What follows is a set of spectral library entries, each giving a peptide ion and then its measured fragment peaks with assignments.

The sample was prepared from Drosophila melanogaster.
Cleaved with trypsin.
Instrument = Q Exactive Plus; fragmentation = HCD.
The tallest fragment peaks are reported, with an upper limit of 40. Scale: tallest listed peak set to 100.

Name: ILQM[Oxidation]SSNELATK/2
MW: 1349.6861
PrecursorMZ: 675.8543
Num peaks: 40
97.169 20
101.071 55 immonium Q
129.102 48 y1-H2O+
147.113 37 y1+
175.119 14
187.144 16
199.181 73 a2+
215.139 11
216.098 14
218.150 14
227.175 40 b2+
242.150 23 int LQ
248.161 27 y2+
259.075 15
288.909 24
302.924 12
319.198 33 y3+
355.234 16 b3+
432.282 15 y4+
452.993 67
464.994 16
484.983 16
495.006 15
553.761 100 y10-H2O++
562.767 36 y10++
566.774 13
568.764 14
601.791 13
619.307 18 y11++
723.342 14
762.400 19 y7+
819.395 12
849.430 51 y8+
932.466 20 y9-CH4SO+
951.453 21
996.465 52 y9+
1022.489 16
1060.524 12 y10-CH4SO+
1124.525 27 y10+
1237.587 15
Match confidence: 90%